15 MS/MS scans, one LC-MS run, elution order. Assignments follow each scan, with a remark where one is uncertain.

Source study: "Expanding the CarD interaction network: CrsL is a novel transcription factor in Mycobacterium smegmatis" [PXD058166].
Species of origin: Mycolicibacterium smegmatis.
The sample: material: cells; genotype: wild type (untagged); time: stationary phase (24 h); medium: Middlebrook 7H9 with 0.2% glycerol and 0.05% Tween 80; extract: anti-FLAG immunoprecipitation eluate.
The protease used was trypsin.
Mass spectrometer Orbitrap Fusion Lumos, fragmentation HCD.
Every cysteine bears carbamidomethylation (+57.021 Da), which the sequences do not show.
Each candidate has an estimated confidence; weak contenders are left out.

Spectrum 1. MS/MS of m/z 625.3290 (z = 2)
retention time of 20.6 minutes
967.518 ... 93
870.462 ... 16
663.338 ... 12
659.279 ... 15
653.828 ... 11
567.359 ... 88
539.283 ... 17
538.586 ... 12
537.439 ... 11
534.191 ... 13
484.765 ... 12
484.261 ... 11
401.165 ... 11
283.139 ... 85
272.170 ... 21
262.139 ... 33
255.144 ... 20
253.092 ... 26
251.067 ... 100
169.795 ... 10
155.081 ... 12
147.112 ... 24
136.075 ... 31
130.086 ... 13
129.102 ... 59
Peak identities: 272.170 y2 +PR, 567.359 y5 +PVV, 870.462 y8 +STD, 967.518 y9 +P, 484.261 y9^2, 155.081 b2 +PG, 283.139 b3 +Q, 539.283 y10-H2O^2, 255.144 a3, 401.165 PSTD internal, 484.765 y9^2 isotope
Likeliest peptide: PGQPSTDPVVPR
Reliability: probable, 90%
Not ruled out: none
Precursor error: -2.2 ppm
Bonds covered: 5 of 11
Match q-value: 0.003
Species: Mycolicibacterium smegmatis
Observed mass: 1248.643 Da

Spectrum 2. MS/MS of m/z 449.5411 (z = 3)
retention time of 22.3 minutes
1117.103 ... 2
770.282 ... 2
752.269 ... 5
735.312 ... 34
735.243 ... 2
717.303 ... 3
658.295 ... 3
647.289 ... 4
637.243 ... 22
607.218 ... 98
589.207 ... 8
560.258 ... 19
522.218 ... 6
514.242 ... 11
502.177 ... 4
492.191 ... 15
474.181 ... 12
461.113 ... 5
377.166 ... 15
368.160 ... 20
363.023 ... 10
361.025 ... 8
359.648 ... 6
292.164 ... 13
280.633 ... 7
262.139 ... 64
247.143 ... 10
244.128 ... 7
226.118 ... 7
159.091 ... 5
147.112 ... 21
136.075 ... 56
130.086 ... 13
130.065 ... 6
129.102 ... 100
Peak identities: 560.258 y4, 280.633 y4^2, 647.289 y5 +S, 514.242 b4, 159.091 imm(W)
Likeliest peptide: RMPEWSPQCR
Reliability: probable, 90%
Not ruled out: none
Precursor error: -0.4 ppm
Bonds covered: 3 of 9
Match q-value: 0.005
Species: Mycolicibacterium smegmatis
Observed mass: 1345.601 Da

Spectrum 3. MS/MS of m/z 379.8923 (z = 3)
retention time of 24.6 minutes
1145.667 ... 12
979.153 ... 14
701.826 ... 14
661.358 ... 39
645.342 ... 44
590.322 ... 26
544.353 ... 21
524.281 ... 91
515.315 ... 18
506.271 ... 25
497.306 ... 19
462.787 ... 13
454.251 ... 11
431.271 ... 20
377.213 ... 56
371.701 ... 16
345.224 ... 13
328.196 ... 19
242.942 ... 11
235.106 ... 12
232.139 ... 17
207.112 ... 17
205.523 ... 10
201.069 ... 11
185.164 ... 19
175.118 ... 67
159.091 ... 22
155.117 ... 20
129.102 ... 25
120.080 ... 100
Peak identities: 175.118 y1 +R, 377.213 y3 +TT, 524.281 y4 +F, 515.315 b5, 506.271 y4-H2O, 497.306 b5-H2O, 120.080 imm(F)
Likeliest peptide: KLVSSVFTTR
Reliability: probable, 90%
Not ruled out: none
Precursor error: -0.3 ppm
Bonds covered: 4 of 9
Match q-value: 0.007
Observed mass: 1136.655 Da

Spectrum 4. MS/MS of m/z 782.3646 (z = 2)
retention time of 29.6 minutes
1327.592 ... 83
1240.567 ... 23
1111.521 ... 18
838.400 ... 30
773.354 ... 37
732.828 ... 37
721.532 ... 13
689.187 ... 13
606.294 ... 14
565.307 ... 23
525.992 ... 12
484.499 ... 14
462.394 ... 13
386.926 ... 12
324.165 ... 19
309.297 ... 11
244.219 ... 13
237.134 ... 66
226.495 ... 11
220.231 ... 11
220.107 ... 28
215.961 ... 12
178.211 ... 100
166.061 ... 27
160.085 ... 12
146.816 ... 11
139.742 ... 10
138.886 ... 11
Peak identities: 565.307 y5, 838.400 y8 +TGD, 1111.521 y10 +CL, 1240.567 y11 +E, 1327.592 y12 +S, 732.828 y13^2 +H, 237.134 b2 +VH, 324.165 b3 +S, 773.354 precursor-H2O^2
Likeliest peptide: VHSECLTGDVFGSR
Reliability: probable, 90%
Not ruled out: none
Precursor error: -0.1 ppm
Bonds covered: 6 of 13
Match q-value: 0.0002
Species: Mycolicibacterium smegmatis
Observed mass: 1562.715 Da

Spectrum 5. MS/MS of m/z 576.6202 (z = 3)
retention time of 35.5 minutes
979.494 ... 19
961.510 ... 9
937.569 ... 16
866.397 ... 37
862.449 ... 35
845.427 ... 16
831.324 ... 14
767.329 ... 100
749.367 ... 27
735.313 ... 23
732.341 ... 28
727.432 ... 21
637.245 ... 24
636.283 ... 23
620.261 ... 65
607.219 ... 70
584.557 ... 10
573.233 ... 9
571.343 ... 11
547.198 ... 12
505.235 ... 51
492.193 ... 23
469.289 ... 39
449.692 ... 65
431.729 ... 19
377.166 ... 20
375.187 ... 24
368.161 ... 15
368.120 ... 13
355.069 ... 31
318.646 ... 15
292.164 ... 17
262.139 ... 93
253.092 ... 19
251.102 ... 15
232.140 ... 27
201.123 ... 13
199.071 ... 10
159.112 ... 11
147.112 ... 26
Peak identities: 232.140 y2 +GR, 505.235 y5 +TGD, 620.261 y6 +D, 767.329 y7 +F, 866.397 y8 +V, 636.283 b7, 318.646 b7^2, 749.367 b8 +L, 375.187 b8^2, 862.449 b9 +L, 431.729 b9^2, 961.510 b10 +V, 732.341 b8-NH3, 845.427 b9-NH3
Likeliest peptide: QGGHGQALLVFDTGDGR
Reliability: probable, 90%
Not ruled out: none
Precursor error: +0.0 ppm
Bonds covered: 7 of 16
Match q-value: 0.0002
Observed mass: 1726.839 Da

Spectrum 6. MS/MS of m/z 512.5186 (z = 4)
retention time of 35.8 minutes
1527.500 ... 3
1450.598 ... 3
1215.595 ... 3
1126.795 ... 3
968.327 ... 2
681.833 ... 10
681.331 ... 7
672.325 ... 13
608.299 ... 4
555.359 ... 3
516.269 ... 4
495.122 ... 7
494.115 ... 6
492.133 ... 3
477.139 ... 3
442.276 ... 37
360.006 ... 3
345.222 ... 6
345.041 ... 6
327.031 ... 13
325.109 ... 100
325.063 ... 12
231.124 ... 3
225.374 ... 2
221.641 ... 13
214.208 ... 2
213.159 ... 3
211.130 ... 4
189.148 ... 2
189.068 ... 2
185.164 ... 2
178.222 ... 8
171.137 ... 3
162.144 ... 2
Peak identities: 345.222 y3 +VAR, 442.276 y4 +P, 221.641 y4^2, 555.359 y5 +L, 213.159 b2 +IV, 516.269 b10^2, 681.331 b13^2 +GWS, 672.325 b13-H2O^2, 185.164 a2, 681.833 b13^2 isotope
Likeliest peptide: IVASTHGHEVGWSMLPVAR
Reliability: probable, 90%
Not ruled out: none
Precursor error: -0.8 ppm
Bonds covered: 6 of 18
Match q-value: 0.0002
Species: Mycolicibacterium smegmatis
Observed mass: 2046.045 Da

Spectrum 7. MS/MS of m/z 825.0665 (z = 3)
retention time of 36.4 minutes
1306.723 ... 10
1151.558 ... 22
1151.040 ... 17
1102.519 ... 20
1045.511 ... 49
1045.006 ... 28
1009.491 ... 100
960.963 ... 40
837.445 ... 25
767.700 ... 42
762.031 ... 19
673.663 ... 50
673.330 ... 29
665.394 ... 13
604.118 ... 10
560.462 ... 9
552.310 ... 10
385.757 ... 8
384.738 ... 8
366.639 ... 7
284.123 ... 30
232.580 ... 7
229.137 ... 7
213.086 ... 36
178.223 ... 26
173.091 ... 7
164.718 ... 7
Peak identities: 552.310 y4, 665.394 y5 +I, 837.445 y7 +GD, 960.963 y16^2, 1009.491 y17^2 +P, 1045.006 y18^2 +A, 1102.519 y19^2 +D, 1151.040 y20^2 +P, 767.700 y20^3, 173.091 b2 +AT, 213.086 PD internal, 284.123 PDA internal, 1045.511 y18^2 isotope
Likeliest peptide: ATPDAPPTDRIEEQDGDITYIR
Reliability: probable, 90%
Not ruled out: none
Precursor error: +0.3 ppm
Bonds covered: 8 of 21
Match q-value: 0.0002
Species: Mycolicibacterium smegmatis
Observed mass: 2472.178 Da

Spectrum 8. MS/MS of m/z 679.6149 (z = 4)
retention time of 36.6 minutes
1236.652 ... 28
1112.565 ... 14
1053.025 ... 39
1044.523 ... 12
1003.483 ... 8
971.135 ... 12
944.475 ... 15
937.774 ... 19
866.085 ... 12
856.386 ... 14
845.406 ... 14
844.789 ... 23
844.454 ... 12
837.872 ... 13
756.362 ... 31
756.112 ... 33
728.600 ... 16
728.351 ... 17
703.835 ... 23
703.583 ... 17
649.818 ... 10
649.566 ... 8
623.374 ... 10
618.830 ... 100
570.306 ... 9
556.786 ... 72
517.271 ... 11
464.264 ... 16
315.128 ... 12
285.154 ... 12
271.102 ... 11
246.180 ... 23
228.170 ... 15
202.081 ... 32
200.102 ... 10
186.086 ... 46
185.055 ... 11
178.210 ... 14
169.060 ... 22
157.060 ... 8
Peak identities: 623.374 y5, 1053.025 y19^2, 186.086 b2 +GQ, 285.154 b3 +V, 1044.523 y19-NH3^2, 169.060 b2-NH3
Likeliest peptide: GQVVVKPGTTTPHTEFEGQVYILSK
Reliability: uncertain, 60%
Not ruled out: none
Observed mass: 2714.430 Da

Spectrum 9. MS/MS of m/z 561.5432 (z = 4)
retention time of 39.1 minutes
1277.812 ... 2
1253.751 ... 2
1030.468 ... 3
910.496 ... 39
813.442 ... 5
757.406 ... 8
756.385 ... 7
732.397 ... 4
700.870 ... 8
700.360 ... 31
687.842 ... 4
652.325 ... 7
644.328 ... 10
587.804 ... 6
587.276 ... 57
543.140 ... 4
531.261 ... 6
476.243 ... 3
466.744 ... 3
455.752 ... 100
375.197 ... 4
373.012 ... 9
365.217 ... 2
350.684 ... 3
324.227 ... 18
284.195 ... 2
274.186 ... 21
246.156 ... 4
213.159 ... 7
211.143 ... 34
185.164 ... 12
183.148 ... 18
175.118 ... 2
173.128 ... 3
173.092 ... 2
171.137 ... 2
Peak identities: 175.118 y1 +R, 274.186 y2 +V, 476.243 y4 +SD, 732.397 y7 +GAK, 466.744 y9^2 +AE, 531.261 y10^2 +E, 587.804 y11^2 +L, 652.325 y12^2 +E, 687.842 y13^2 +A, 756.385 b7
Likeliest peptide: AQKLEADLAELEAEGAKSDVR
Reliability: probable, 90%
Not ruled out: none
Precursor error: -0.2 ppm
Bonds covered: 10 of 20
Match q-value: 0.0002
Species: Mycolicibacterium smegmatis
Observed mass: 2242.144 Da
Looks chimeric with: IVPIIPDEAR/2 at m/z 561.83, with 213.159 b2, 246.156 y2, 375.197 y3, 587.276 y5, 700.360 y6, 813.442 y7, 910.496 y8

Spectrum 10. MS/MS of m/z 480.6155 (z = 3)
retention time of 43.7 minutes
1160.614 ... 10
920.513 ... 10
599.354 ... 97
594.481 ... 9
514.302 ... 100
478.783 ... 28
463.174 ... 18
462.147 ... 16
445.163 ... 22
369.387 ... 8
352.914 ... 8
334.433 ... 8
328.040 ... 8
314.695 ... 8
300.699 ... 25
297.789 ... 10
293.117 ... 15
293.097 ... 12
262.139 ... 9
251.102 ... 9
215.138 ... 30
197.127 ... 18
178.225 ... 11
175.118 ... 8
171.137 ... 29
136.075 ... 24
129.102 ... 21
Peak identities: 175.118 y1 +R, 300.699 y5^2, 478.783 y8^2 +QLD, 514.302 y9^2 +A, 599.354 y11^2 +GL, 215.138 a2
Likeliest peptide: ELGLAQLDRVGLR
Reliability: probable, 90%
Not ruled out: none
Precursor error: -0.7 ppm
Bonds covered: 5 of 12
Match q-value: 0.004
Observed mass: 1438.825 Da

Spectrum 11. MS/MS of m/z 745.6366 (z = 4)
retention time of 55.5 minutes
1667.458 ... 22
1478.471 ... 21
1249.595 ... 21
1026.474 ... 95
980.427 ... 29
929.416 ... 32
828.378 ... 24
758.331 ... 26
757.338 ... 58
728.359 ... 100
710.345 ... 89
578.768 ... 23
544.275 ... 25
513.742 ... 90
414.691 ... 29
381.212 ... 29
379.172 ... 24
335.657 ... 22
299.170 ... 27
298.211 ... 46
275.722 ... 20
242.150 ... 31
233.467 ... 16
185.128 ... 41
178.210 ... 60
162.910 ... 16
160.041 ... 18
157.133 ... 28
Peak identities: 757.338 y7, 379.172 y7^2, 828.378 y8 +A, 414.691 y8^2, 929.416 y9 +T, 1026.474 y10 +P, 513.742 y10^2, 185.128 b2 +LA, 298.211 b3 +L, 157.133 a2
Likeliest peptide: LALACAVVGRPELVFLDEPTAGMDAHAR
Reliability: uncertain, 60%
Not ruled out: none
Observed mass: 2978.517 Da

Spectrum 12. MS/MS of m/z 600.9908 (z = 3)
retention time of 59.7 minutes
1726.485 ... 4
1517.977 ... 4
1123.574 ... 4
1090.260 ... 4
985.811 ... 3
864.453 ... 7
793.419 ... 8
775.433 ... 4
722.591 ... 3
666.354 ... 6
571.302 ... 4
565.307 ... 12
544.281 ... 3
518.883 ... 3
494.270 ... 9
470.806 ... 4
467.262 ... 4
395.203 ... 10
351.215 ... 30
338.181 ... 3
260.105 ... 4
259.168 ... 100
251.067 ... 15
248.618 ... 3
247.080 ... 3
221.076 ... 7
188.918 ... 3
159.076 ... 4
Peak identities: 338.181 y2 +YR, 395.203 y3 +G, 494.270 y4 +V, 565.307 y5 +A, 793.419 y7 +DL, 864.453 y8 +A, 666.354 b8, 1123.574 b13, 467.262 PGQAL internal
Likeliest peptide: AGAPGQALLSAADLAVGYR
Reliability: probable, 90%
Not ruled out: none
Precursor error: -1.3 ppm
Bonds covered: 8 of 18
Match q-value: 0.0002
Species: Mycolicibacterium smegmatis
Observed mass: 1799.951 Da

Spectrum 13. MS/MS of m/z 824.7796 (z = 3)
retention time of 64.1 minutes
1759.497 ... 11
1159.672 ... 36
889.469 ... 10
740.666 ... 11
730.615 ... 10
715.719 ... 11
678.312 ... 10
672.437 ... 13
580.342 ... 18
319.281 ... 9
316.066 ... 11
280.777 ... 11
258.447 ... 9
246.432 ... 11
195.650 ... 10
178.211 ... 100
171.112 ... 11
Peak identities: 672.437 y6, 1159.672 y11, 580.342 y11^2, 171.112 b2 +VA
Likeliest peptide: VAEDWNAGATKGIPFGSVVSLVVR
Reliability: uncertain, 60%
Not ruled out: none
Observed mass: 2471.317 Da

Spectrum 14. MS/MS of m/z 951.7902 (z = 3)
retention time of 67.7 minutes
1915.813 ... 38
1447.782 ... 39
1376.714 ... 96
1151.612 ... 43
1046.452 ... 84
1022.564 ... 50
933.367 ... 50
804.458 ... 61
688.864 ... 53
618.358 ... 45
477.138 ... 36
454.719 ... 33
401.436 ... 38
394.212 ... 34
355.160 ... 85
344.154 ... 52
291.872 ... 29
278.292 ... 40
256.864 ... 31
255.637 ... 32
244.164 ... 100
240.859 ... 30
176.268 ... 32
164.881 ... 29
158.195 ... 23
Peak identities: 244.164 y2 +PK, 618.358 y5 +FNL, 804.458 y7 +SV, 1022.564 y9 +AF, 1376.714 y12 +PEQ, 688.864 y12^2, 344.154 b3 +TNQ, 933.367 b9, 1046.452 b10 +L, 355.160 PEQ internal
Likeliest peptide: TNQICGSGDLICSAPEQAFSVFNLPK
Reliability: probable, 90%
Not ruled out: none
Precursor error: +0.5 ppm
Bonds covered: 8 of 25
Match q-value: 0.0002
Species: Mycolicibacterium smegmatis
Observed mass: 2852.349 Da

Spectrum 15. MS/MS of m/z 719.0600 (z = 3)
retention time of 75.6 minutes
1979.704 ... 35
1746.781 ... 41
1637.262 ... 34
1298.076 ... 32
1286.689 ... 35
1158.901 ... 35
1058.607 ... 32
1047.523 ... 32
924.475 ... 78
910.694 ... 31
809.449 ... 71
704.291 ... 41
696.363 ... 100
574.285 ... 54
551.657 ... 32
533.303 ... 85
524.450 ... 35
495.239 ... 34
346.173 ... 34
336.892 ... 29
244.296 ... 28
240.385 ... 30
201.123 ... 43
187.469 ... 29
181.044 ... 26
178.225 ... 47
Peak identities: 533.303 y5, 696.363 y6 +Y, 809.449 y7 +L, 924.475 y8 +D, 346.173 y3-NH3, 574.285 PFTLD internal
Likeliest peptide: TTSLVTAVPFTLDLYGITSR
Reliability: uncertain, 60%
Not ruled out: none
Observed mass: 2154.158 Da